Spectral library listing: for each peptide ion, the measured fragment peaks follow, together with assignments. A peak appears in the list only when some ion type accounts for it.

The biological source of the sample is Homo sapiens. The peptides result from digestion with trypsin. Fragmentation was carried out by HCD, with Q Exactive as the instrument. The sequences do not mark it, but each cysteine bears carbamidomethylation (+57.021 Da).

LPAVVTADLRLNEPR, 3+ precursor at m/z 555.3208
102.055:15.3 [E immonium]
141.102:23.2 [int PA-28]
169.097:38.3 [int PA]
173.128:5.4 [int VT-28]
175.119:13.9 [y1]
183.149:18.3 [a2]
201.123:7.8 [int VT]
211.144:13.8 [b2]
255.144:5.8 [y2-17]
268.165:23.7 [int PAV]
272.171:75.6 [y2]
282.181:11.3 [b3]
353.253:6.4 [a4]
367.233:6.8 [int PAVV]
381.248:6.7 [b4]
449.266:79.2 [y7^2+]
517.626:16.8 [y14^3+]
542.299:4.4 [y9^2+]
592.821:28.7 [y10^2+]
642.355:67.2 [y11^2+]
691.889:66.0 [y12^2+]
727.407:100.0 [y13^2+]
767.411:6.8 [y6-17]
775.933:39.6 [y14^2+]
1167.609:3.9 [y10-17]
ID confidence: 99%

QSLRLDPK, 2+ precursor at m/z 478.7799
101.071:1.3 [a1]
101.108:3.2 [K immonium]
112.087:1.3 [R-17 immonium]
129.102:29.9 [y1-18]
130.086:13.6 [y1-17]
147.112:31.9 [y1]
198.087:1.9 [b2-18]
226.155:12.8 [y2-18]
227.139:1.7 [y2-17]
244.165:69.3 [y2]
348.195:2.5 [b6-18^2+]
468.255:1.8 [b4-17]
485.282:3.0 [b4]
695.381:9.3 [b6-18]
696.366:13.7 [b6-17]
713.391:100.0 [b6]
828.485:1.3 [y7]
ID confidence: 98%

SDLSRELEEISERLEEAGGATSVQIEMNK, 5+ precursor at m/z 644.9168
101.071:17.1 [Q immonium]
102.055:30.8 [E immonium]
129.102:56.8 [y1-18]
130.086:11.1 [y1-17]
147.112:20.7 [y1]
175.071:14.9 [a2]
203.066:23.7 [b2]
215.139:9.8 [int EL-28]
243.133:15.5 [int EL]
259.092:14.3 [int EE]
261.155:25.9 [y2]
372.688:23.0 [y6-18^2+]
392.195:31.9 [y3]
503.226:14.3 [y4-18]
521.238:54.0 [y4]
530.251:16.8 [b9^2+]
634.321:79.6 [y5]
688.324:16.1 [b6]
744.364:25.9 [y6-18]
745.353:50.6 [y6-17]
762.379:87.5 [y6]
772.874:9.2 [b13^2+]
801.408:16.0 [b7]
829.419:11.0 [b14^2+]
861.445:20.5 [y7]
893.942:30.2 [b15^2+]
930.448:29.7 [b8]
948.478:18.6 [y8]
958.463:52.0 [b16^2+]
993.980:30.5 [b17^2+]
1022.492:22.3 [b18^2+]
1041.993:11.1 [b19-18^2+]
1049.528:10.7 [y9]
1051.002:100.0 [b19^2+]
1059.492:44.4 [b9]
1072.525:12.1 [y20-18^2+]
1086.520:46.3 [b20^2+]
1128.040:14.8 [b21-18^2+]
1171.554:31.2 [b22-18^2+]
ID confidence: 99%